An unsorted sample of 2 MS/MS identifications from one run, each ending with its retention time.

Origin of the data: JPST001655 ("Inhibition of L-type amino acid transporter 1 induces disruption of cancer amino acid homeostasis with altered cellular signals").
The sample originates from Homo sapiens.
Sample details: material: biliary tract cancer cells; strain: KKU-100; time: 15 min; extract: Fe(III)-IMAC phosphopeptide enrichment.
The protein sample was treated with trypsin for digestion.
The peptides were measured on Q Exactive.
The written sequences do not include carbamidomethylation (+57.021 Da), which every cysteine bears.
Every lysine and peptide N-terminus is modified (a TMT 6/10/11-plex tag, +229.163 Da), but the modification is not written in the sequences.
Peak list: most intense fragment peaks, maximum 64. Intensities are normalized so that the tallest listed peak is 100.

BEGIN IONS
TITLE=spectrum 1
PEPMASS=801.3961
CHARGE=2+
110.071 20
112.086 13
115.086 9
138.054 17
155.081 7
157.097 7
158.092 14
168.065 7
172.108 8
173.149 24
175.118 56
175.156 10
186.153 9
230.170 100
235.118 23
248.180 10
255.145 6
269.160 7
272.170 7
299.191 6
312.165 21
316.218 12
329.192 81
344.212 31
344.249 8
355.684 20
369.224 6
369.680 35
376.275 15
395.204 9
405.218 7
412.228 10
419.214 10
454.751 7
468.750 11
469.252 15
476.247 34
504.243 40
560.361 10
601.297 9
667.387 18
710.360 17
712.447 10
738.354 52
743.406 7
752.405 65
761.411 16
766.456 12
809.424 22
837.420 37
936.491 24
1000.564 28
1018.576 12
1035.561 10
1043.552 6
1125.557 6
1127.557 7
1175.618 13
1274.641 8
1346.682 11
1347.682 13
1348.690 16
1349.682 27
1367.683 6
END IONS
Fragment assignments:
175.118  y1
329.192  y3
344.212  b1
504.243  b2
601.297  b3
738.354  b4
837.420  b5
936.491  b6
468.750  b6^2
1035.561  b7
158.092  y1-17
312.165  y3-17
412.228  y4-98
469.252  y5-98
667.387  y7-98
766.456  y8-98
1000.564  y10-98
1175.618  b9-98
316.218  a1
476.247  a2
710.360  a4
809.424  a5
752.405  prec-98^2
155.081  internal PG
157.097  internal VG
235.118  internal PH
110.071  Imm-H
112.086  Imm-R-17
230.170  whole tag
Best match: NCPHVVVGT[Phospho]PGR
P(correct): 0.99
Lower-ranked matches: n/a
tR = 45.3 min

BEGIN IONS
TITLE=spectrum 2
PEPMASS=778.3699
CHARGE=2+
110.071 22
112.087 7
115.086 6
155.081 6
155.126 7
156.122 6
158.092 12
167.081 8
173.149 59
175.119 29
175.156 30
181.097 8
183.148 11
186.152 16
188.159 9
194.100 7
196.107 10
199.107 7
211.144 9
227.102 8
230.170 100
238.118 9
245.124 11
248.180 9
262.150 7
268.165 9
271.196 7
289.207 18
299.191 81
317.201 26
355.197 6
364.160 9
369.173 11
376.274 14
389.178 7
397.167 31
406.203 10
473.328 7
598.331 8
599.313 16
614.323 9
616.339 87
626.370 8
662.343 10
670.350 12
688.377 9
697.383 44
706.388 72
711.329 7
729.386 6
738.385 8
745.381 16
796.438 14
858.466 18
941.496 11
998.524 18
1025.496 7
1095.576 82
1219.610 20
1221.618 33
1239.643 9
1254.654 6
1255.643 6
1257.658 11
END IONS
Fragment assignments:
175.119  y1
262.150  y2
406.203  y4
616.339  y6
745.381  y7
858.466  y8
397.167  b1
158.092  y1-17
245.124  y2-17
389.178  y4-17
598.331  y6-18
599.313  y6-17
941.496  y9-64
998.524  y10-64
1095.576  y11-64
369.173  a1
729.386  prec-98^2
268.165  internal PLG
355.197  internal PLGS
112.087  Imm-R-17
230.170  whole tag
Best match: S[Phospho]PGM[Oxidation]LEPLGSSR
P(correct): 0.99
Lower-ranked matches: n/a
tR = 60.7 min